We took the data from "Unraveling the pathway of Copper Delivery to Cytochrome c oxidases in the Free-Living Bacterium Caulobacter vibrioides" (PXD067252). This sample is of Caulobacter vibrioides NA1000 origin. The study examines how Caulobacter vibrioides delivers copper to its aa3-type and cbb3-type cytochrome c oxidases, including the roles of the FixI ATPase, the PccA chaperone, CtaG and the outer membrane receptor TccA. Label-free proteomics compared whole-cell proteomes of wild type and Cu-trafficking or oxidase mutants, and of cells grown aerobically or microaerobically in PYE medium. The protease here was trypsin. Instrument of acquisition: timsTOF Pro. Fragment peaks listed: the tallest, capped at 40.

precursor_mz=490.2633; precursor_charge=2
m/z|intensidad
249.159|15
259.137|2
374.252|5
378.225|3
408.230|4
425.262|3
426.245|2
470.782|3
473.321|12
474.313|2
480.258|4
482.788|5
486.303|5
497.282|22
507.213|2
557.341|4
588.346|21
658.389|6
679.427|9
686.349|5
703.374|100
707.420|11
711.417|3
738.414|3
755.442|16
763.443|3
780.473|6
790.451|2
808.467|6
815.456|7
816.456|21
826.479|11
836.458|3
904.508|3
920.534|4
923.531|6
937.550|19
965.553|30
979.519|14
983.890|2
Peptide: YIDDVAKR
Posterior probability: 99%
PTMs: none | Theoretical neutral mass: 978.5134 Da | Matched intensity: 48% | Cleavages seen: 5 of 7 | Residues whose order the peaks leave open: A6-R8
Marked peaks:
m/z 703.374: y6
m/z 588.346: y5
m/z 816.456: y7
m/z 249.159: a2
m/z 979.519: precursor
m/z 473.321: y4
m/z 374.252: y3
m/z 686.349: y6-NH3
m/z 507.213: b4